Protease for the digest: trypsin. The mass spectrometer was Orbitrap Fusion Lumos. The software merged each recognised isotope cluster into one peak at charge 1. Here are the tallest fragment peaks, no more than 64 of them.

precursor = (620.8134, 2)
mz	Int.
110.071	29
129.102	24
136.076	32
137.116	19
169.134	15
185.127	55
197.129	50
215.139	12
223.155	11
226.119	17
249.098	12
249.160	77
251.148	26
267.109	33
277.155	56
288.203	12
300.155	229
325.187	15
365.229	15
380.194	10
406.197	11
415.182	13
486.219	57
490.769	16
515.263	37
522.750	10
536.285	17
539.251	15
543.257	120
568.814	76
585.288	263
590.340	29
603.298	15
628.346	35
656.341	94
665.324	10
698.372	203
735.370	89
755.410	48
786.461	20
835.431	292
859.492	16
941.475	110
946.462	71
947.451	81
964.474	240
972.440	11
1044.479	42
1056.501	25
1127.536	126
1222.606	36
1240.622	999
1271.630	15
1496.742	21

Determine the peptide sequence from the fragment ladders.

The precursor's neutral mass is 1239.612 Da, given m/z 620.8134 and charge 2+.

y series, C-terminal end first, starting from the mass of water plus a proton (19.018):
y1 185.127: +166.109 = R(+10.01)
y2 300.155: +115.028 = D
y3 415.182: +115.027 = D
y4 486.219: +71.037 = A
y5 585.288: +99.069 = V
y6 698.372: +113.084 = L/I
y7 835.431: +137.059 = H
y8 964.474: +129.043 = E
y9 1127.536: +163.062 = Y
Step from the last y ion to MH+: 113.08 = L/I

b series from the N-terminal end, starting value H+ (1.007):
b2 277.155: +276.148 = a gap that could be L/I + Y
b3 406.197: +129.042 = E
b4 543.257: +137.060 = H
b5 656.341: +113.084 = L/I
b6 755.410: +99.069 = V
b 941.475: +186.065 = a gap that could be W, or A + D, or E + G
b 1056.501: +115.026 = D
Step from the last b ion to MH+ less water: 166.11 = R(+10.01)

Peptide match LYEHIVADDR(+10.01); calc. mass 1239.612 Da. The mass differences alone cannot distinguish L from I.

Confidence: high, 99%
Peak assignments: 185.13 [y1], 300.16 [y2], 415.18 [y3], 486.22 [y4], 585.29 [y5], 698.37 [y6], 835.43 [y7], 964.47 [y8], 1127.54 [y9], 277.16 [b2], 406.20 [b3], 543.26 [b4], 656.34 [b5], 755.41 [b6], 941.48 [b8], 1056.50 [b9], 946.46 [y8-H2O], 947.45 [y8-NH3], 249.16 [a2], 515.26 [a4], 628.35 [a5], 1240.62 [prec], 249.10 [int(EH-H2O)], 267.11 [int(EH)], 380.19 [int(EHI)], 110.07 [imm H], 136.08 [imm Y]